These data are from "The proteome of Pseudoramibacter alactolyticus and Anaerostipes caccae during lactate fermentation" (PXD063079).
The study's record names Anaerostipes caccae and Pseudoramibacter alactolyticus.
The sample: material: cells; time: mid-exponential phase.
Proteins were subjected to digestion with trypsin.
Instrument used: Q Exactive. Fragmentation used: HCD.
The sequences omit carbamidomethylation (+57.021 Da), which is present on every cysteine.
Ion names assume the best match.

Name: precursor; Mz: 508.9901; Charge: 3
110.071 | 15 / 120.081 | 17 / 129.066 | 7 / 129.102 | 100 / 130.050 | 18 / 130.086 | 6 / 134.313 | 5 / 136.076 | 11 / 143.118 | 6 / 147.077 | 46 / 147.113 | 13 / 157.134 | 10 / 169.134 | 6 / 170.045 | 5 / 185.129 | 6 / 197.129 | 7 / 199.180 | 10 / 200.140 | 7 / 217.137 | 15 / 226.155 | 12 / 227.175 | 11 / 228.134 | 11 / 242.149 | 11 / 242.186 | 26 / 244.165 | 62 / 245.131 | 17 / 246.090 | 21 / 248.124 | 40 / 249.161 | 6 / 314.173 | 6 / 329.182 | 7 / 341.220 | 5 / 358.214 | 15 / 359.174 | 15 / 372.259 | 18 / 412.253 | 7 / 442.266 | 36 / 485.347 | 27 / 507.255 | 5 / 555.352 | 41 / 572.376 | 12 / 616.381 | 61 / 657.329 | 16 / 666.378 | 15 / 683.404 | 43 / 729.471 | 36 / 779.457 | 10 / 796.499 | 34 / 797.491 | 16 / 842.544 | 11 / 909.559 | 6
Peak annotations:
147.11 → y1+ +K
244.17 → y2+ +P
372.26 → y3+ +K
485.35 → y4+ +L
616.38 → y5+ +M
729.47 → y6+ +L
842.54 → y7+ +L
200.14 → b2+ +KA
329.18 → b3+ +E
442.27 → b4+ +I
555.35 → b5+ +L
683.40 → b6+ +Q
796.50 → b7+ +L
909.56 → b8+ +L
129.10 → y1-H2O+
130.09 → y1-NH3+
226.16 → y2-H2O+
666.38 → b6-NH3+
779.46 → b7-NH3+
199.18 → internal IL-CO
217.14 → internal LM-CO
227.18 → internal IL
242.15 → internal LQ
242.19 → internal LK
245.13 → internal LM
314.17 → internal AEI
358.21 → internal LLM
Putative IDs:
1) KAEILQLLMLKPK: almost certain, 99%
Modifications: none | Chemical formula: C71H129N17O17S | Calculated monoisotopic mass: 1523.9473 Da | Mass error: +0.8 ppm | Explained intensity: 68% | Source protein: FeS assembly ATPase SufC (sufC, E6MIK1) | Location: 153-165 | Organism: Pseudoramibacter alactolyticus | Neutral mass: 1523.948 Da | Residues whose order the peaks leave open: K1-A2